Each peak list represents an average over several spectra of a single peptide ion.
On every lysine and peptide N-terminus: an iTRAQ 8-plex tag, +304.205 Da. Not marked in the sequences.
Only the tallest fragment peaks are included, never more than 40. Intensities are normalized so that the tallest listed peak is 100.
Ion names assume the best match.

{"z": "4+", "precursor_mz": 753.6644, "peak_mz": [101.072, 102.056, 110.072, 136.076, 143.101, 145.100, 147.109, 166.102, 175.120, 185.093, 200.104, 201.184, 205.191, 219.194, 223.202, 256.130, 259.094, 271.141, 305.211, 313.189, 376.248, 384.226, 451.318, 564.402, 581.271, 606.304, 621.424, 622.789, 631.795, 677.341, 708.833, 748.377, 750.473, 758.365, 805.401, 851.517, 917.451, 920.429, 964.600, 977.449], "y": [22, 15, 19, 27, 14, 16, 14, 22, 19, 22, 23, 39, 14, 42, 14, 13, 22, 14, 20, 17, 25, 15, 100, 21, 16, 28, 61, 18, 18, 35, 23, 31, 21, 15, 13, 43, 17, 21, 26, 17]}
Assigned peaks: 451.318 (y1 +K); 564.402 (y2 +L); 621.424 (y3 +G); 750.473 (y4 +E); 851.517 (y5 +T); 964.600 (y6 +I); 376.248 (b1 +A); 606.304 (b3 +N[+0.9840]D); 677.341 (b4 +A); 748.377 (b5 +A); 805.401 (b6 +G); 920.429 (b7 +D); 977.449 (b8 +G); 200.104 (internal-AQ); 271.141 (internal-AQA); 313.189 (internal-LAQ); 384.226 (internal-LAQA); 101.072 (imm. Q); 102.056 (imm. E); 305.211 (intact tag)
Putative peptide: AN[+0.9840]DAAGDGTTTATVLAQAIITEGLK
Estimated confidence: 99%
Chemical formula: C115[13C]14H219N33[15N]2O46; Protein: Chaperonin GroEL (groEL, P0A6F5); Residues: 81-105; Order taken from the database: N2-D3, T9-I19

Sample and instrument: Sample: Escherichia coli. MS/MS fragmentation: HCD.